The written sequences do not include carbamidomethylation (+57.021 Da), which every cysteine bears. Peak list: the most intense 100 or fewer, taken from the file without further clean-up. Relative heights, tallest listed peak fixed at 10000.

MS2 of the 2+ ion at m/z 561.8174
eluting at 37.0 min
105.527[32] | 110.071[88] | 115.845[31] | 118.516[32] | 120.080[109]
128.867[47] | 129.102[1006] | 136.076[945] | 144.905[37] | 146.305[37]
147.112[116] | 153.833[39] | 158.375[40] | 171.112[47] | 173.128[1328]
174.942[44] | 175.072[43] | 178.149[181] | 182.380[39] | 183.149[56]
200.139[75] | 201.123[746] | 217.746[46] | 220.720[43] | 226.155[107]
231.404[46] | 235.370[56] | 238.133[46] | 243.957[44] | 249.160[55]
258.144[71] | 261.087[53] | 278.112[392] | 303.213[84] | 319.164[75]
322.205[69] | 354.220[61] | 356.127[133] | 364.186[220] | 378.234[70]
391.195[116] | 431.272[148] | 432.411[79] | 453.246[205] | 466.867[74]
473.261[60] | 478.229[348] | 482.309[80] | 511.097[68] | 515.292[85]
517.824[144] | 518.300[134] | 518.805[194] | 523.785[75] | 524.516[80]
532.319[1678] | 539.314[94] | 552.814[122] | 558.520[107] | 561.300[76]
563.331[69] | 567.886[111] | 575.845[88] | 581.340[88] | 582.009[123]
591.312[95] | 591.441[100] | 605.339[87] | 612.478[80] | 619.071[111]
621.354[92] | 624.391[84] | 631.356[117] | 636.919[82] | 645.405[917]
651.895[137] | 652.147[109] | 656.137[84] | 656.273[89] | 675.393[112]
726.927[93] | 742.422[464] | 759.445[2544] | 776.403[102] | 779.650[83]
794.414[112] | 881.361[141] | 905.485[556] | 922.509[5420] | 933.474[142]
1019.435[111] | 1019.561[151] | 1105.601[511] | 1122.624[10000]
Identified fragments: imm Y (136.076); a2+ (173.128); b2+ (201.123); internal-YN (278.112); b3+ (364.186); internal-IYN (391.195); y7-NH3++ (453.246); b4+ (478.229); y4-NH3+ (515.292); y8++ (518.300); y4+ (532.319); p-H2O++ (552.814); b5+ (591.312); y5+ (645.405); y6-NH3+ (742.422); y6+ (759.445); y7-NH3+ (905.485); y7+ (922.509); p+ (1122.624)
Sequence: SIYNLKTRE-[Amidated]
Chance of being right: 99%
Next best: none
Mods: amidation on the C-terminus
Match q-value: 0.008
Precursor neutral mass: 1121.620 Da

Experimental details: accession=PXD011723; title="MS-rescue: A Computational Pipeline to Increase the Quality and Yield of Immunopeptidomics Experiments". The biological source of the sample is Homo sapiens. Proteolytic digestion was not part of the sample preparation. Instrument: Orbitrap Fusion Lumos.